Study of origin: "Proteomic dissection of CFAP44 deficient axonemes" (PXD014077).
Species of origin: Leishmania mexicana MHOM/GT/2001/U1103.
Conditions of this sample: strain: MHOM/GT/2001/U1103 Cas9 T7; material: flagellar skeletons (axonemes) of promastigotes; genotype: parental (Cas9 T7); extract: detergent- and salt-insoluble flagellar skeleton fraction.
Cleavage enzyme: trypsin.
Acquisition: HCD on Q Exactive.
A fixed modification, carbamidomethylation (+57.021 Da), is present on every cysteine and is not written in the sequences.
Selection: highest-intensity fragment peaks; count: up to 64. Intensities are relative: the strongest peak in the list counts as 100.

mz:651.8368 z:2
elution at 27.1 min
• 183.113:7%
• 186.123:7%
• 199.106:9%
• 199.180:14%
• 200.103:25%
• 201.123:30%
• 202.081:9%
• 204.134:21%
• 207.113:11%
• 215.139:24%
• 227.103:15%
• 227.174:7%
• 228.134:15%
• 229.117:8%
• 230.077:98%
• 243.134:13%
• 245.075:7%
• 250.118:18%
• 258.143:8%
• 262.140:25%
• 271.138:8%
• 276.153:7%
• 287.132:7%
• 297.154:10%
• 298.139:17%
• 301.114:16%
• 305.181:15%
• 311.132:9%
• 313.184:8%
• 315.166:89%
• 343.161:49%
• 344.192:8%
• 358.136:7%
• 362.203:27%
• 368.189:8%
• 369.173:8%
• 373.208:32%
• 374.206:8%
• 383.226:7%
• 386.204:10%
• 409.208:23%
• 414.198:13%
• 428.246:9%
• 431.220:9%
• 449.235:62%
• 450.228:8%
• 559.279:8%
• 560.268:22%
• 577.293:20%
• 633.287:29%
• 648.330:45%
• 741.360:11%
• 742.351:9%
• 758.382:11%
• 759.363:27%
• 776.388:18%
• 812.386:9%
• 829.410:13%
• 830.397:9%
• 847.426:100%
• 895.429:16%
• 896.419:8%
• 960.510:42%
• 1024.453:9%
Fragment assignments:
| m/z | ion |
|---|---|
| 204.134 | y2 |
| 305.181 | y3 |
| 362.203 | y4 |
| 449.235 | y5 |
| 577.293 | y6 |
| 648.330 | y7 |
| 776.388 | y8 |
| 847.426 | y9 |
| 960.510 | y10 |
| 230.077 | b3 |
| 343.161 | b4 |
| 186.123 | y2-H2O |
| 344.192 | y4-H2O |
| 431.220 | y5-H2O |
| 559.279 | y6-H2O |
| 560.268 | y6-NH3 |
| 758.382 | y8-H2O |
| 759.363 | y8-NH3 |
| 829.410 | y9-H2O |
| 830.397 | y9-NH3 |
| 202.081 | a3 |
| 315.166 | a4 |
| 199.180 | II-CO internal |
| 200.103 | AQ internal |
| 201.123 | DI-CO internal |
| 227.174 | II internal |
| 229.117 | DI internal |
| 271.138 | AQA internal |
| 313.184 | IAQ internal |
Best hit: GGDIIAQAQSGTGK
ID confidence: confident, 99%
Modified residues: none
Molecular formula: C53H91N17O21
Calculated monoisotopic mass: 1301.6575 Da
Share of listed intensity explained: 65%
Bond coverage: 10 of 13
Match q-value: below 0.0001
Species: Leishmania mexicana
Neutral mass: 1301.659 Da
Order not shown by the fragments: G1-D3, G13-K14